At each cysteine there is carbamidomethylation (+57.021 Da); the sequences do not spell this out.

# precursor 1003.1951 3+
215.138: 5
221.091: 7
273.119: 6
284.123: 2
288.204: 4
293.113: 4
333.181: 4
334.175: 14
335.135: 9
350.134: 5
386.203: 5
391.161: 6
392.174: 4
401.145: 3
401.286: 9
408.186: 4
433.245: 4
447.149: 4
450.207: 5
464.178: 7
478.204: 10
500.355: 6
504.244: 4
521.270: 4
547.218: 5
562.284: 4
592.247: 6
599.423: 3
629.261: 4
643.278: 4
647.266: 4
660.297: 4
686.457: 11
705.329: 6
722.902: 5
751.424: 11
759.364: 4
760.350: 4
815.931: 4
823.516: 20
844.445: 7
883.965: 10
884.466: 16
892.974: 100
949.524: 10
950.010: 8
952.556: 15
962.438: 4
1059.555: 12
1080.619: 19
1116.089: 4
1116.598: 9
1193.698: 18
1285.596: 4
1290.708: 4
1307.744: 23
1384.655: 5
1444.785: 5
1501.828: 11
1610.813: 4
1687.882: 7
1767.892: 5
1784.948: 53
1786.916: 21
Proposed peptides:
* LTNGYEVIGYIPGEGHNLQEHSVVLIR | 99%
Modified residues: none
Molecular formula: C135H211N37O41
Theoretical neutral mass: 3006.5563 Da
Matched intensity: 82%
Backbone bonds with an ion: 20 of 26
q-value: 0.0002
Observed mass: 3006.563 Da
Residues the ladder does not order: L1-T2, N3-G4, Y5-V7, G9-Y10, I26-R27
Fragment matches:
b2: 215.138
int. GY: 221.091
int. TNG: 273.119
int. PGE: 284.123
y2: 288.204
int. YE: 293.113
int. IGY: 334.175
int. NGY: 335.135
int. GYE: 350.134
b4: 386.203
y3: 401.286
int. VIGY: 433.245
int. NGYE: 464.178
int. PGEGH: 478.204
y4: 500.355
int. PGEGHN: 592.247
y5: 599.423
b6-H2O: 660.297
y6: 686.457
y12++: 722.902
y13++: 751.424
b7-H2O: 759.364
b7-NH3: 760.350
y14++: 815.931
y7: 823.516
y15++: 844.445
y16-H2O++: 883.965
y16-NH3++: 884.466
y16++: 892.974
y17++: 949.524
y8: 952.556
y19++: 1059.555
y9: 1080.619
y20++: 1116.089
y20++ isotope: 1116.598
y10: 1193.698
y11-NH3: 1290.708
y11: 1307.744
y12: 1444.785
y13: 1501.828
y15: 1687.882
y16-NH3: 1767.892
y16: 1784.948

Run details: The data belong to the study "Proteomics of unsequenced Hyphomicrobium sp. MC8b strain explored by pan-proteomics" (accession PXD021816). The sample material stems from Hyphomicrobium sp. MC8b. Recorded for this sample: strain: MC8b; material: cells; medium: mineral minimal medium; time: exponential phase; genome: PRJEB40967. Digestion protease: trypsin. These spectra were measured on Q Exactive HF.